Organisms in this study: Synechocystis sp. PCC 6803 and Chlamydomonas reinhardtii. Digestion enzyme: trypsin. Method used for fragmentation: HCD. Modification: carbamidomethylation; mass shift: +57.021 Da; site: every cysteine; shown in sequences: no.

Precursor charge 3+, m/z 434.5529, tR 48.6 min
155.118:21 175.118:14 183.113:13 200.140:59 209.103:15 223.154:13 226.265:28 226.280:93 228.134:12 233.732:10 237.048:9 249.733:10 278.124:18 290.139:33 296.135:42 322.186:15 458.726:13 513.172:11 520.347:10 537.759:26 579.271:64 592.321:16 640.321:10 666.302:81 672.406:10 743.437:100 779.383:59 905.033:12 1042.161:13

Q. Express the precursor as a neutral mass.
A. The neutral mass is 1300.637 Da, from (m/z − 1.00728) × 3.

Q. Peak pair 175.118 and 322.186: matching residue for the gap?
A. Between the peaks lies a gap of 147.068, matching phenylalanine (F), for which the residue mass is 147.068.

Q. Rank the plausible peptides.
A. NISAHISPCFR - 0.99

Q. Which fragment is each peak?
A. y1 at 175.12 | y2 at 322.19 | y4 at 579.27 | y4++ at 290.14 | y5 at 666.30 | y6 at 779.38 | y7++ at 458.73 | y9++ at 537.76 | b2 at 228.13 | a2 at 200.14 | internal AH at 209.10 | internal SAH-H2O at 278.12 | internal SAH at 296.14